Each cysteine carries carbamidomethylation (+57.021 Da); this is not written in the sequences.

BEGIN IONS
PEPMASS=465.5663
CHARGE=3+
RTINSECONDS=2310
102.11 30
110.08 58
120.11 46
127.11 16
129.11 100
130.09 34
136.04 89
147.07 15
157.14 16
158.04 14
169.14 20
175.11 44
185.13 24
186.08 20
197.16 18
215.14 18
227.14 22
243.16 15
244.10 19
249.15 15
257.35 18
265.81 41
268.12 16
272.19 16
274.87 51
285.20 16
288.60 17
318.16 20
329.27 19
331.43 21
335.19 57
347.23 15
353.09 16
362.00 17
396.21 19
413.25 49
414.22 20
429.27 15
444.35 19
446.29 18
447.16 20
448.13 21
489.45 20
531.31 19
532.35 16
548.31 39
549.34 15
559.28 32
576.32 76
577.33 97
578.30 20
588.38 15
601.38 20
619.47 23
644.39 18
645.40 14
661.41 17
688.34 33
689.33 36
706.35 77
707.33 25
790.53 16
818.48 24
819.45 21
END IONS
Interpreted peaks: {"136.04": "Y immonium", "157.14": "y1-H2O", "175.11": "y1", "285.20": "b2", "318.16": "y2-NH3", "335.19": "y2", "396.21": "b3-NH3", "413.25": "b3", "414.22": "b3+i", "447.16": "y3-NH3", "559.28": "b4-NH3 or y4-H2O", "576.32": "b4", "577.33": "y4", "578.30": "y4+i", "689.33": "b5", "706.35": "y5", "707.33": "y5+i", "818.48": "b6"}
Possible identities:
- QRQYLELECR, 98%
Mods: only the fixed ones | Calculated mass: 1393.6772 Da | Error: -0.1 ppm | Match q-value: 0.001 | Protein's organism: Mus musculus | Observed mass: 1393.677 Da

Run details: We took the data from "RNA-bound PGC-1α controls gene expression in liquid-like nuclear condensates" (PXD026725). Organism(s): Mus musculus. Protein cleavage by trypsin. Fragments were measured at unit resolution, so match them within 0.5 m/z.